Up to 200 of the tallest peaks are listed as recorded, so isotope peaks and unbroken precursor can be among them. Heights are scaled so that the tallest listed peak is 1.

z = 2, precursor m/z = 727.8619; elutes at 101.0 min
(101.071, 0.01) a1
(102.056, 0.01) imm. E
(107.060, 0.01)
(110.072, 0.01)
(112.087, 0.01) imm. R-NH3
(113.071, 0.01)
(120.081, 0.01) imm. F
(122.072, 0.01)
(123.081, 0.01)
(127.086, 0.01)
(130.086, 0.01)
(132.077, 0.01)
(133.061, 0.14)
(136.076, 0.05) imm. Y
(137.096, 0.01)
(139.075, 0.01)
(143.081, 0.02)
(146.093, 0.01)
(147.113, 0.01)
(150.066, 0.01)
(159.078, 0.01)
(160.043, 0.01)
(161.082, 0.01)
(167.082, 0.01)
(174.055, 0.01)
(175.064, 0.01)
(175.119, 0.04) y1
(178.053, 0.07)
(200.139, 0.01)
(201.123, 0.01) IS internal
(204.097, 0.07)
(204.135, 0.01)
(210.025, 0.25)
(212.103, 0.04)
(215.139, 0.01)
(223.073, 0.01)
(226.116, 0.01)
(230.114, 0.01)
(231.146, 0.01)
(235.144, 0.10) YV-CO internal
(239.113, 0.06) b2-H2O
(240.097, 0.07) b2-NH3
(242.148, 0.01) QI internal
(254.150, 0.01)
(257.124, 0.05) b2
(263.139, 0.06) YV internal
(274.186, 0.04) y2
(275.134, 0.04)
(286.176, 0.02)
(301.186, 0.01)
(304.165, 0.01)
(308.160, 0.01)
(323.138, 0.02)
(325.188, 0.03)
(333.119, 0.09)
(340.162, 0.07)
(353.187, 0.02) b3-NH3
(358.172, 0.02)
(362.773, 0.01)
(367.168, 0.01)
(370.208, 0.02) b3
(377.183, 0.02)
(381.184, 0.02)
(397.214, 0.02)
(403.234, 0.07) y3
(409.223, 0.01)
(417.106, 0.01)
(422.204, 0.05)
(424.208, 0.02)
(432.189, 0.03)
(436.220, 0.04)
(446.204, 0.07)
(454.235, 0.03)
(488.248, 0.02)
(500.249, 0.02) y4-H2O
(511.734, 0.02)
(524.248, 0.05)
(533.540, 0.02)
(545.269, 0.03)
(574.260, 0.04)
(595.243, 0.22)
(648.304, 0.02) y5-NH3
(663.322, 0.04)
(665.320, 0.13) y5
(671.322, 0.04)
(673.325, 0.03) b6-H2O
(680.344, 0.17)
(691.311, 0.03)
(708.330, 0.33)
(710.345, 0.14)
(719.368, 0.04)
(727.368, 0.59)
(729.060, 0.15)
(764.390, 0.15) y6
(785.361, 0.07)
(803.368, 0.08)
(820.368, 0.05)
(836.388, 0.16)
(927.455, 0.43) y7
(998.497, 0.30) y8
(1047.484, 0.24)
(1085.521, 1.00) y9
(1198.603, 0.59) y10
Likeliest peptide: QQISAYVFDEVR, 90%
Mods: none
Monoisotopic mass: 1453.7201 Da
Explained intensity: 46%
Bond coverage: 9 of 11
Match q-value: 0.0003
Protein match: Band 7 domain-containing protein (CHLRE_16g690879v5, A0A2K3CW89)
Protein positions: 95-106
Stretches of unproven order: F8-D9

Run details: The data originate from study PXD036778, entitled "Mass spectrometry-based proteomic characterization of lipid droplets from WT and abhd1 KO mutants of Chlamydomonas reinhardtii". Species sampled: Chlamydomonas reinhardtii. Proteolytic enzyme: trypsin. Mass spectrometer used: Q Exactive HF.